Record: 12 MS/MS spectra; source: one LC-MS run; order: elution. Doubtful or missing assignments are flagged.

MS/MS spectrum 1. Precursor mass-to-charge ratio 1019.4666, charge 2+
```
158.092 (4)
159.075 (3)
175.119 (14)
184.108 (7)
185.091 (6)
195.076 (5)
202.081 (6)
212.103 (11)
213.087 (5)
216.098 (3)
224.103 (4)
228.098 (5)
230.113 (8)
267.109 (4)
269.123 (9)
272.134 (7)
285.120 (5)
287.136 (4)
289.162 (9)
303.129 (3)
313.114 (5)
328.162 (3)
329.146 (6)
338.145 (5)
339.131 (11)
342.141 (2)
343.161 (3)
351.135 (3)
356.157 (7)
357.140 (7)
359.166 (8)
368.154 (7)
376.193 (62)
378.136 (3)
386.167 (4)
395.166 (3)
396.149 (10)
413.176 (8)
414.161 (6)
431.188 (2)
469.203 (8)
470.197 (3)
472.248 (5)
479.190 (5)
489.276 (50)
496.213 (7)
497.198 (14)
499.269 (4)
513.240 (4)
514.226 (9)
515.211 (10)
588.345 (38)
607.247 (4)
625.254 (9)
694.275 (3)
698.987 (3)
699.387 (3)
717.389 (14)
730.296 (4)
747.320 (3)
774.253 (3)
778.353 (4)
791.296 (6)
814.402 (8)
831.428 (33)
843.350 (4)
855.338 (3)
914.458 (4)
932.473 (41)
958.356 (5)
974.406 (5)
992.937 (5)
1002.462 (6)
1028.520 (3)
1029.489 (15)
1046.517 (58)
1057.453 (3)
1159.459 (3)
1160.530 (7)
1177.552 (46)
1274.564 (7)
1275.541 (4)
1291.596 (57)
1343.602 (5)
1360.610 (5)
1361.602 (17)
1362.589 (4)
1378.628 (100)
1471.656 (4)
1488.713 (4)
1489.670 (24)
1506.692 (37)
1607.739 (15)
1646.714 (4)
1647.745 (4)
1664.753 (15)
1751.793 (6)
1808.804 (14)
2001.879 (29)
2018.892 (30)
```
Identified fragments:
175.119,y1
289.162,y2
376.193,y3
489.276,y4
588.345,y5
717.389,y6
831.428,y7
932.473,y8
1046.517,y9
1177.552,y10
1291.596,y11
1378.628,y12
1506.692,y13
1607.739,y14
1664.753,y15
1751.793,y16
1808.804,y17
230.113,b2
287.136,b3
431.188,b5
747.320,b8
158.092,y1-NH3
272.134,y2-NH3
359.166,y3-NH3
472.248,y4-NH3
699.387,y6-H2O
814.402,y7-NH3
914.458,y8-H2O
1028.520,y9-H2O
1029.489,y9-NH3
1160.530,y10-NH3
1274.564,y11-NH3
1360.610,y12-H2O
1361.602,y12-NH3
1489.670,y13-NH3
1647.745,y15-NH3
212.103,b2-H2O
213.087,b2-NH3
269.123,b3-H2O
356.157,b4-H2O
357.140,b4-NH3
413.176,b5-H2O
414.161,b5-NH3
514.226,b6-H2O
515.211,b6-NH3
730.296,b8-NH3
843.350,b9-H2O
974.406,b10-H2O
159.075,TG internal
202.081,SN internal
216.098,QS internal
303.129,TGSG internal
343.161,NEV internal
Best match: QTGSGTQSNMNTNEVISNR
Confidence: firm

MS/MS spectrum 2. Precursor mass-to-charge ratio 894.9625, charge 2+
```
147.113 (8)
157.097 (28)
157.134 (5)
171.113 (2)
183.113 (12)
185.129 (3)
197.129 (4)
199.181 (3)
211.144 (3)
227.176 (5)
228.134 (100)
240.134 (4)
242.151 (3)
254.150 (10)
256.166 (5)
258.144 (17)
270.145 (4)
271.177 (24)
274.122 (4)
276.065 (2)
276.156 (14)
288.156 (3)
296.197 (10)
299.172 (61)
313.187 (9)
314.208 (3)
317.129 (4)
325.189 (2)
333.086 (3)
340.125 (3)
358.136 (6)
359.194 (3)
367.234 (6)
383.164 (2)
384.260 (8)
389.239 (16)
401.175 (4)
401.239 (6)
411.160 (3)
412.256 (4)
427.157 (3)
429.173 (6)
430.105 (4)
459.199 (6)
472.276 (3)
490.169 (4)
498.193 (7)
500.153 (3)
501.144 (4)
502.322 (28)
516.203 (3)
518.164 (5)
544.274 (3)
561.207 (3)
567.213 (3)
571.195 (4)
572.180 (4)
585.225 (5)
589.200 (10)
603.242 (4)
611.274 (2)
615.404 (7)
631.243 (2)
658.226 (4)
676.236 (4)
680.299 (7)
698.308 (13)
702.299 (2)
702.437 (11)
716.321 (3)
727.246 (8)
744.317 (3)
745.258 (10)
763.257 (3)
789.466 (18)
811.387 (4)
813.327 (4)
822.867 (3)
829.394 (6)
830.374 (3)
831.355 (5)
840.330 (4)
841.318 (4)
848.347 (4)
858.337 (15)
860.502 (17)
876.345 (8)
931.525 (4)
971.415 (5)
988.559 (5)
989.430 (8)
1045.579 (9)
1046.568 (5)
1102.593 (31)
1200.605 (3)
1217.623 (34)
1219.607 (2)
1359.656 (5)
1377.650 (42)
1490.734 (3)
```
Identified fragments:
147.113,y1
276.156,y2
389.239,y3
502.322,y4
615.404,y5
702.437,y6
789.466,y7
860.502,y8
988.559,y10
1045.579,y11
1102.593,y12
1217.623,y13
1377.650,y14
1490.734,y15
157.097,b2
228.134,b3
299.172,b4
412.256,b5
258.144,y2-H2O
1200.605,y13-NH3
1359.656,y14-H2O
271.177,a4
384.260,a5
157.134,AI-CO internal
171.113,VA internal
185.129,AI internal
199.181,IL-CO internal
227.176,IL internal
242.151,VAA internal
256.166,AAI internal
270.145,SSI-H2O internal
274.122,IC(+57.02) internal
276.065,C(+57.02)N(+0.98) internal
288.156,SSI internal
296.197,SIL-H2O internal
314.208,SIL internal
333.086,C(+57.02)N(+0.98)G internal
401.239,SSIL internal
Best match: GVAAIC(+57.02)N(+0.98)GGGAASSILIEK
Confidence: good

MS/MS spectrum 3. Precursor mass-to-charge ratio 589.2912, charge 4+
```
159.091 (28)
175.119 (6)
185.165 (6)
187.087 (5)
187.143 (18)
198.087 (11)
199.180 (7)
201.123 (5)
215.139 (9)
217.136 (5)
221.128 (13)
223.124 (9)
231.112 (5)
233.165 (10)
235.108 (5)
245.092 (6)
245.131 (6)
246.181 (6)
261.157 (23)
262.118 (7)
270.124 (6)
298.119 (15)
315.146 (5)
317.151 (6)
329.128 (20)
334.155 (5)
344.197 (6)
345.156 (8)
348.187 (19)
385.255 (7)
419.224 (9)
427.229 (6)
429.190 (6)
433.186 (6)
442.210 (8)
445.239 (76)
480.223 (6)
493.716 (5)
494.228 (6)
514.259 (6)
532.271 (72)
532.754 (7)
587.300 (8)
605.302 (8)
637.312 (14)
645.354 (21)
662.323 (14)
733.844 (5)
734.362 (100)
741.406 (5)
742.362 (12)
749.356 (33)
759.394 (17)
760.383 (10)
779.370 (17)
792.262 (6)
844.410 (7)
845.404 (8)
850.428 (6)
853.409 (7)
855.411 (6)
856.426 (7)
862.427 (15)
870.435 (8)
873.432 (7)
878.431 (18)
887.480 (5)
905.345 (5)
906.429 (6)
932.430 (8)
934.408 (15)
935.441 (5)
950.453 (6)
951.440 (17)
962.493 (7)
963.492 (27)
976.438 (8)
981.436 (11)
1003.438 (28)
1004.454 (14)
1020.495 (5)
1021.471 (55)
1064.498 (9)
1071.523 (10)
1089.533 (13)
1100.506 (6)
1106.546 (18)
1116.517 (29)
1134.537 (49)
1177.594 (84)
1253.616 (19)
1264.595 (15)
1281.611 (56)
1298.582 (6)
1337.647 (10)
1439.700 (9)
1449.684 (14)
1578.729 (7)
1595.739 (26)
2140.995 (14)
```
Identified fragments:
261.157,y3
348.187,y4
445.239,y5
223.124,y5 2+
532.271,y6
645.354,y7
759.394,y8
262.118,b2
433.186,b5
1021.471,b10
1134.537,b11
1281.611,b12
734.362,b13 2+
1595.739,b14
855.411,b15 2+
637.312,b17 3+
427.229,y5-H2O
514.259,y6-H2O
742.362,y8-NH3
870.435,y9-NH3
245.092,b2-NH3
779.370,b8-H2O
1003.438,b10-H2O
1116.517,b11-H2O
1264.595,b12-NH3
1449.684,b13-H2O
1578.729,b14-NH3
1106.546,a11
1253.616,a12
201.123,SI internal
315.146,WQ internal
334.155,FW internal
429.190,WQN internal
159.091,imm W
Best match: FNGGGHLNHSIFWQNLSPSGGK
Confidence: firm

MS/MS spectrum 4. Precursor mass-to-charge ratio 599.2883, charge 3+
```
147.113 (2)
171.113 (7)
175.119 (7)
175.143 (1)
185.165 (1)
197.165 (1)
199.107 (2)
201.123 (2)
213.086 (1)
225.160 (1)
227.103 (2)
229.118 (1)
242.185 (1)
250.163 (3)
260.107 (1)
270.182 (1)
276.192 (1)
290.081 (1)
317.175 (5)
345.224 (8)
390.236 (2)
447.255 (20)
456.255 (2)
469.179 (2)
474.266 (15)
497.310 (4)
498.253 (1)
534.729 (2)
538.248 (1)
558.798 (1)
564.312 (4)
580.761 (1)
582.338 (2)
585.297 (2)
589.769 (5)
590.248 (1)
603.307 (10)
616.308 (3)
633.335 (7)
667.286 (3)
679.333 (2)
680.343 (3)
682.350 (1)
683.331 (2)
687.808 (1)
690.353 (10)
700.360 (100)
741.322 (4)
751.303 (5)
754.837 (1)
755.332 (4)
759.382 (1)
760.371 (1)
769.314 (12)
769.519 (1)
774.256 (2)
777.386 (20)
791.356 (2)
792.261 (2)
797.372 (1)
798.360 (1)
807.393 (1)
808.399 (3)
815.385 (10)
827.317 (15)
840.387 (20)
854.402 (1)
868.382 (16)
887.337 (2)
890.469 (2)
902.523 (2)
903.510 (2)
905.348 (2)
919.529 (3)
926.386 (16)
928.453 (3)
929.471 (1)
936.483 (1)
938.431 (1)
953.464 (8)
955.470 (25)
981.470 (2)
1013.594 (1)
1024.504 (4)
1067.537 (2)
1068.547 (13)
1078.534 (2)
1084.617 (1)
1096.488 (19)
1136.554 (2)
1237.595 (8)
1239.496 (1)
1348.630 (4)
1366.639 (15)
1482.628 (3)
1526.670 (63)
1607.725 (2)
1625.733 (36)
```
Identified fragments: none
Best match: unassigned

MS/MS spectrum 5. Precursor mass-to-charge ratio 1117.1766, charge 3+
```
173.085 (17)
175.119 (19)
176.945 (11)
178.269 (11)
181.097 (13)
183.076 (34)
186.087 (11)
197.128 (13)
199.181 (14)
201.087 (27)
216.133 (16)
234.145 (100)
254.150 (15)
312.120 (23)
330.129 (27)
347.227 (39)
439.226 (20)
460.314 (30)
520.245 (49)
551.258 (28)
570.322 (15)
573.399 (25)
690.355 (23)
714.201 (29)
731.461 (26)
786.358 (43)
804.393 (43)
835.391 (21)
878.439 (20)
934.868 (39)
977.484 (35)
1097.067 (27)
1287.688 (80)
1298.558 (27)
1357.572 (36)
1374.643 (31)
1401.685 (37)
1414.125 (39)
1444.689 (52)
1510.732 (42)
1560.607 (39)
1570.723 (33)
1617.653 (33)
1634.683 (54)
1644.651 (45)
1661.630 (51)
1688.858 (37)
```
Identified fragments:
234.145,y2
347.227,y3
460.314,y4
573.399,y5
731.461,y7
1688.858,y18
201.087,b2
330.129,b3
714.201,b6
1560.607,b13
1661.630,b14
216.133,y2-H2O
1287.688,y15-CH4SO
183.076,b2-H2O
312.120,b3-H2O
1644.651,b14-NH3
934.868,b16-NH3 2+
Best match: EAESC(+57.02)DC(+57.02)LQGFQLTHSLGGGTGSGM(+15.99)GTLLISK + a sodium ion in place of a proton (+21.982 Da) (site open)
Confidence: speculative
Next best: EAESC(+57.02)DC(+57.02)IQGFQLTHSLGGGTGSGM(+15.99)GTLLISK + a sodium ion in place of a proton (+21.982 Da) (site open), speculative

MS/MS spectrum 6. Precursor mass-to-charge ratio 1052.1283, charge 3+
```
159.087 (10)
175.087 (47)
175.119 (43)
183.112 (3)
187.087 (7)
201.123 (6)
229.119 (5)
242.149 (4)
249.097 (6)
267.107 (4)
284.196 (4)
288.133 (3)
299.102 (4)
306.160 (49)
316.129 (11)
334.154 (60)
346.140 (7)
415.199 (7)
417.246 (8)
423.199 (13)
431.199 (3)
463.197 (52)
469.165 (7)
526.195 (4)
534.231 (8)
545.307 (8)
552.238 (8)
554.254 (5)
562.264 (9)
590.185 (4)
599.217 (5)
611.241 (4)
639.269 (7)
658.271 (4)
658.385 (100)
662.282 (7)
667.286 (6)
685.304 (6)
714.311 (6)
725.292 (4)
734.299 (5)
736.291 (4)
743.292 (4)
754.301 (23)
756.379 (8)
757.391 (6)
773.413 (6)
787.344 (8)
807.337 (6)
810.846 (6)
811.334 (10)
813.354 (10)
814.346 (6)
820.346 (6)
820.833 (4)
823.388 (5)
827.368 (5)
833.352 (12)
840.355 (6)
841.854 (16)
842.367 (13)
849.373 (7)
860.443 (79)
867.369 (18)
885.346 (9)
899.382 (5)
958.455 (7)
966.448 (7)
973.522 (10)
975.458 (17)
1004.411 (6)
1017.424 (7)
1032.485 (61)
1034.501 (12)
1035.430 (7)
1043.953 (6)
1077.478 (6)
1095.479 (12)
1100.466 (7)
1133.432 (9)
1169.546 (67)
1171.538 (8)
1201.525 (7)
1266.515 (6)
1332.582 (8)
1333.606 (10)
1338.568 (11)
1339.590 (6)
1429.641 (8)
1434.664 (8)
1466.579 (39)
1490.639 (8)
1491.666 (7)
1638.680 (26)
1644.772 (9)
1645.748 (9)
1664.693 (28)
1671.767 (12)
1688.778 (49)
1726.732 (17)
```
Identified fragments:
175.119,y1
417.246,y3
545.307,y4
658.385,y5
773.413,y6
860.443,y7
975.458,y8
1032.485,y9
1169.546,y10
1688.778,y15
334.154,b2
463.197,b3
562.264,b4
1466.579,b12
1664.693,b14
1490.639,b26 2+
756.379,y6-NH3
958.455,y8-NH3
1671.767,y15-NH3
667.286,b11-H2O 2+
306.160,a2
183.112,IS-H2O internal
201.123,IS internal
229.119,EV internal
242.149,LQ internal
249.097,EH-H2O internal
267.107,EH internal
288.133,WE-CO internal
316.129,WE internal
415.199,WEV internal
423.199,HGID internal
Best match: FWEVISDEHGIDPTGTYHGDSDLQLER plus a calcium ion in place of two protons (+37.947 Da), site not determined
Confidence: good

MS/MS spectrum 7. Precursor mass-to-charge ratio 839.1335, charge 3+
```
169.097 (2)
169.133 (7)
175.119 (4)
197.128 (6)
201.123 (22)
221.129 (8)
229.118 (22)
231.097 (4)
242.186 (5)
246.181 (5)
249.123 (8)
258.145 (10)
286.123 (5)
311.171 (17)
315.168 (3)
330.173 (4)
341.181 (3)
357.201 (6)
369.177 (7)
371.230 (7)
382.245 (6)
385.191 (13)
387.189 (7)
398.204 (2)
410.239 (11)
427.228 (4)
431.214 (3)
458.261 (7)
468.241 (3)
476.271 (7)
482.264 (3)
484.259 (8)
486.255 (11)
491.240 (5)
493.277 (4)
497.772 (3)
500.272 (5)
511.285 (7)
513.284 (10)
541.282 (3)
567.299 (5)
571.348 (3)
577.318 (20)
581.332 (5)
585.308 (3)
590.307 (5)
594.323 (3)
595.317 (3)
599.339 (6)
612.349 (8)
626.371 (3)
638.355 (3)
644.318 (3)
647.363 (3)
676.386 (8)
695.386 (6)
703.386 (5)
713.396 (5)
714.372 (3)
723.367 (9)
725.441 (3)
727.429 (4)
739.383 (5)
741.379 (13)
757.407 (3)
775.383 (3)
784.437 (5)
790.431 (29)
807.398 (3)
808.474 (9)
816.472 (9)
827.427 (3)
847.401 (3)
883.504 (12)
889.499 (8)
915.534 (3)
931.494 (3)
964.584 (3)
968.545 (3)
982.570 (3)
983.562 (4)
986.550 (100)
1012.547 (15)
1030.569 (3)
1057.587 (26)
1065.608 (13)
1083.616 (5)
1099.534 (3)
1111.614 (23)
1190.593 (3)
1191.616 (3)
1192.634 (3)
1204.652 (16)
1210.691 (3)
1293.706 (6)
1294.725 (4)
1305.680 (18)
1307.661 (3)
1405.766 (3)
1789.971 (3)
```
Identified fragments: none
Best match: no reliable match

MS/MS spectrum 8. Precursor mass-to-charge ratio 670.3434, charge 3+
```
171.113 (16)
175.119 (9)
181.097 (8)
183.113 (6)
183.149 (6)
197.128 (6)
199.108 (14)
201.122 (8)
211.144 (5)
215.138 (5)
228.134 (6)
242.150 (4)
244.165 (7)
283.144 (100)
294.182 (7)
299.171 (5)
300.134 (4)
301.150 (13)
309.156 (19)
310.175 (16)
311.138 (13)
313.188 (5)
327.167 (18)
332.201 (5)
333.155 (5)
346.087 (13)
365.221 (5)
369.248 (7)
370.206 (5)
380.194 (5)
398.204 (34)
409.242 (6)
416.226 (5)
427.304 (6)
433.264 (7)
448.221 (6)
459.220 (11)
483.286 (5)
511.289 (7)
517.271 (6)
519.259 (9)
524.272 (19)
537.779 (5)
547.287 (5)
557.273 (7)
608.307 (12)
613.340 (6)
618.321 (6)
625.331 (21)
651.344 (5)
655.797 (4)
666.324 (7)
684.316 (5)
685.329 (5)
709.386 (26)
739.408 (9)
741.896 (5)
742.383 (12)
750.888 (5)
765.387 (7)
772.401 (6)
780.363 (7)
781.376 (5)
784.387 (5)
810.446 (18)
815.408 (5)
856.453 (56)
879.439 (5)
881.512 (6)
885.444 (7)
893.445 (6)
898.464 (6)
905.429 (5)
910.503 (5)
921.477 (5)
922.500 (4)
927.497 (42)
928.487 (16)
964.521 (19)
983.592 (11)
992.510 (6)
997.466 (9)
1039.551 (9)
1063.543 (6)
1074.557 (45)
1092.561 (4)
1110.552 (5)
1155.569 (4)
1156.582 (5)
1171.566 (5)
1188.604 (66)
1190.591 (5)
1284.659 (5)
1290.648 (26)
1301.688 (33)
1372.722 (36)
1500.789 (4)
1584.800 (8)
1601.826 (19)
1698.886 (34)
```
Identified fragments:
310.175,y2
409.242,y3
524.272,y4
709.386,y5
856.453,y6
927.497,y7
1074.557,y8
537.779,y8 2+
1188.604,y9
1301.688,y10
651.344,y10 2+
1372.722,y11
1500.789,y12
750.888,y12 2+
1601.826,y13
1698.886,y14
311.138,b2
1171.566,y9-NH3
1284.659,y10-NH3
741.896,y12-H2O 2+
742.383,y12-NH3 2+
1584.800,y13-NH3
283.144,a2
380.194,a3
171.113,PT-CO internal
181.097,PT-H2O internal
199.108,PT internal
228.134,LN internal
299.171,ALN internal
301.150,K(+57.02)D internal
309.156,PTQ-H2O internal
313.188,QAL internal
327.167,PTQ internal
333.155,NFA internal
398.204,PTQA internal
448.221,FK(+57.02)D internal
511.289,PTQAL internal
547.287,FK(+57.02)DV internal
625.331,PTQALN internal
Best match: YFPTQALNFAFK(+57.02)DVYK
Confidence: good

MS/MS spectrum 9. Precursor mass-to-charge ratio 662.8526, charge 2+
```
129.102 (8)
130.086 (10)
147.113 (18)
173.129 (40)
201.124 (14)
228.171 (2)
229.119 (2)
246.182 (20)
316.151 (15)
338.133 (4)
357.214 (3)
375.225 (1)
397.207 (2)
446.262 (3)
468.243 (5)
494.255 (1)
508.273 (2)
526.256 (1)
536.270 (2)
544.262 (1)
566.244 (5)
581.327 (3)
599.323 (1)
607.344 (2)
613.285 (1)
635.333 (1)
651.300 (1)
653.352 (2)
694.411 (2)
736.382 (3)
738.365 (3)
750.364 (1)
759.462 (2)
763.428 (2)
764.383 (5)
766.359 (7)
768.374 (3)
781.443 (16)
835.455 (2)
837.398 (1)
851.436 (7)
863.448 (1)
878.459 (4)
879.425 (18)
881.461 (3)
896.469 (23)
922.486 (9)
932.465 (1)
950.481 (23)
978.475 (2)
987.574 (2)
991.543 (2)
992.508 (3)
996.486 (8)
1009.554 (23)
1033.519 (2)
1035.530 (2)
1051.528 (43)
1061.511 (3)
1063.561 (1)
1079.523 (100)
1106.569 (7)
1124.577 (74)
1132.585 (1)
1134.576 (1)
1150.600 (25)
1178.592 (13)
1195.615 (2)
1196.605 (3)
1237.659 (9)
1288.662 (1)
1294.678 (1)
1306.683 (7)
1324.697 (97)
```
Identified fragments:
147.113,y1
246.182,y2
397.207,y3
468.243,y4
581.327,y5
694.411,y6
781.443,y7
896.469,y8
1009.554,y9
1124.577,y10
1237.659,y11
201.124,b2
316.151,b3
544.262,b5
1079.523,b10
1178.592,b11
129.102,y1-H2O
130.086,y1-NH3
228.171,y2-H2O
763.428,y7-H2O
878.459,y8-H2O
991.543,y9-H2O
1106.569,y10-H2O
526.256,b5-H2O
613.285,b6-H2O
1061.511,b10-H2O
173.129,a2
1051.528,a10
1150.600,a11
1324.697,prec
229.119,LD internal
Best match: SLDLDSIIAEVK, carrying a sodium ion in place of a proton (+21.982 Da) at an undetermined site
Confidence: good

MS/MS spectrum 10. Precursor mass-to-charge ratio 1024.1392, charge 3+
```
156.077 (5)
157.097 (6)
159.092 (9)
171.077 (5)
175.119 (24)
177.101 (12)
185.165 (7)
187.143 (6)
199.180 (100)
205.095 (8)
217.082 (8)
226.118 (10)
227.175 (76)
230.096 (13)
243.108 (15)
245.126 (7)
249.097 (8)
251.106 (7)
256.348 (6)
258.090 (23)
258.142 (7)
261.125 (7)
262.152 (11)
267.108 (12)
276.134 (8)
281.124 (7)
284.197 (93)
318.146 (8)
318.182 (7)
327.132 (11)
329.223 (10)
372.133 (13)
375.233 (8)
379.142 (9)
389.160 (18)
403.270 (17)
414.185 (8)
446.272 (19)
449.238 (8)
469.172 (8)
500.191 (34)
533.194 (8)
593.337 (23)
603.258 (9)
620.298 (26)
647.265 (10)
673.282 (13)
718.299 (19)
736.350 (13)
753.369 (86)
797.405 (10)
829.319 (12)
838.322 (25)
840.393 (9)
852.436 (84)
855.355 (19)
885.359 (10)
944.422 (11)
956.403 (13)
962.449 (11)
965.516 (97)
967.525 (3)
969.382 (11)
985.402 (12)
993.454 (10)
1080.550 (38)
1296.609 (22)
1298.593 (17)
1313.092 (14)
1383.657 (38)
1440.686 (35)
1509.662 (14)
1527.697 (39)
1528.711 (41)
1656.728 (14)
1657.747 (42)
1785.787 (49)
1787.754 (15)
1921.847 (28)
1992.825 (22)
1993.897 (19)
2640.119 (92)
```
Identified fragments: none
Best match: unidentified

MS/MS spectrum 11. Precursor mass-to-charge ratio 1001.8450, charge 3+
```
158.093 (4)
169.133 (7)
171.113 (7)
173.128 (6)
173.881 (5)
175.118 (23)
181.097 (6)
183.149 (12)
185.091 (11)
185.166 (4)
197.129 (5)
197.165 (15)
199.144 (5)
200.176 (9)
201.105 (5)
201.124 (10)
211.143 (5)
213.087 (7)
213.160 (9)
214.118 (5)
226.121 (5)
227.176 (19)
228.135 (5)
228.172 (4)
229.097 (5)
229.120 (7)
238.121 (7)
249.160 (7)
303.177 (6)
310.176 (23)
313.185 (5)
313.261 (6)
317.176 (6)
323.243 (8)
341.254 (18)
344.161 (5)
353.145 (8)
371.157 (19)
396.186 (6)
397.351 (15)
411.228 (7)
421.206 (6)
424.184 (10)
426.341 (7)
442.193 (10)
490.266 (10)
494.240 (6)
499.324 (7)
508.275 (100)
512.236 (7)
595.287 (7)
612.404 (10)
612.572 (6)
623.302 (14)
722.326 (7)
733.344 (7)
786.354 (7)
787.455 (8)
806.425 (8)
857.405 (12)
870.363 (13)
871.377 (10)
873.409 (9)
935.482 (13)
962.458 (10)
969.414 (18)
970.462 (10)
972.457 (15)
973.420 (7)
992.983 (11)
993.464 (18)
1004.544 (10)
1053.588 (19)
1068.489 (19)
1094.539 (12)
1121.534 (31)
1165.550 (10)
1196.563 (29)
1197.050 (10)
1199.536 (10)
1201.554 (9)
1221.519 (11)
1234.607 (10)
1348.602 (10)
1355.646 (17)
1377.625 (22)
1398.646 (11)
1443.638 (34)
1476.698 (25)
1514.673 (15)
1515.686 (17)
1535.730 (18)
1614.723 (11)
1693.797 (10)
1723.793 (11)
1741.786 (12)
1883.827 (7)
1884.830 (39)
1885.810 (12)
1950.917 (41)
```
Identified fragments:
310.176,y2
411.228,y3
508.275,y4
623.302,y5
786.354,y6
857.405,y7
1221.519,y10
1377.625,y12
1476.698,y13
1950.917,y17
1196.563,y22 2+
228.172,b2
341.254,b3
612.404,b6
1053.588,b11
490.266,y4-H2O
211.143,b2-NH3
323.243,b3-H2O
200.176,a2
313.261,a3
371.157,PSAD internal
442.193,PSADA internal
Best match: KVIISAPSADAPMFVVGVNLDAYDPTYK + a sodium ion in place of a proton (+21.982 Da) (site open)
Confidence: tentative

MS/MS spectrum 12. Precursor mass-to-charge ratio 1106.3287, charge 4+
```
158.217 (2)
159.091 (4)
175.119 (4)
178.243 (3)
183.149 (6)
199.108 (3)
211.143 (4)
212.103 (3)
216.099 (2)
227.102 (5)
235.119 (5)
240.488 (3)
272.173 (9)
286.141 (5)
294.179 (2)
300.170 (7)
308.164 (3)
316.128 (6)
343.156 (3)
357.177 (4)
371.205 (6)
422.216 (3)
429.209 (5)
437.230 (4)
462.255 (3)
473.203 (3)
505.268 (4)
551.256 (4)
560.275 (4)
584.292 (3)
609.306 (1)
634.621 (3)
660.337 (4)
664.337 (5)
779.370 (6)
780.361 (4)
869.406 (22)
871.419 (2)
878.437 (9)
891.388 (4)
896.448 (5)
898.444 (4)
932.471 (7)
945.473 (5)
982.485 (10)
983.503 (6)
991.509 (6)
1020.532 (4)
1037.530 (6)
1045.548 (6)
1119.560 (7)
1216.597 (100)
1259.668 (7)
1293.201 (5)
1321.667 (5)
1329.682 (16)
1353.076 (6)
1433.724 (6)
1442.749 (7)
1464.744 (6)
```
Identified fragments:
175.119,y1
869.406,y8
982.485,y9
1119.560,y10
560.275,y10 2+
1216.597,y11
1329.682,y12
1442.749,y13
300.170,b2
371.205,b3
272.173,a2
183.149,PL-CO internal
199.108,TP internal
211.143,PL internal
212.103,PN internal
227.102,PE internal
235.119,HP internal
357.177,AGLD internal
660.337,PLPTNH internal
159.091,imm W
Best match: LWAAGLDVMTPEPLPTNHPLLELPNC(+57.02)VLLPHIGSATYQSR via the M+1 peak
Confidence: tentative

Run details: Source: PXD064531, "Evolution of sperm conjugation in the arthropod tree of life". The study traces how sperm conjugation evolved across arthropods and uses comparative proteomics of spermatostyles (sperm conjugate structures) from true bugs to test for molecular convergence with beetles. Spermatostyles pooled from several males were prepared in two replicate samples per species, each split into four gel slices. Conditions of this sample: organism: Cuerna striata; material: spermatostyles (pooled from several males); extract: SDS-PAGE gel slice, in-gel tryptic digest; fraction: gel slice 4. Digestion protease: trypsin. For these measurements the instrument was Orbitrap Fusion Lumos.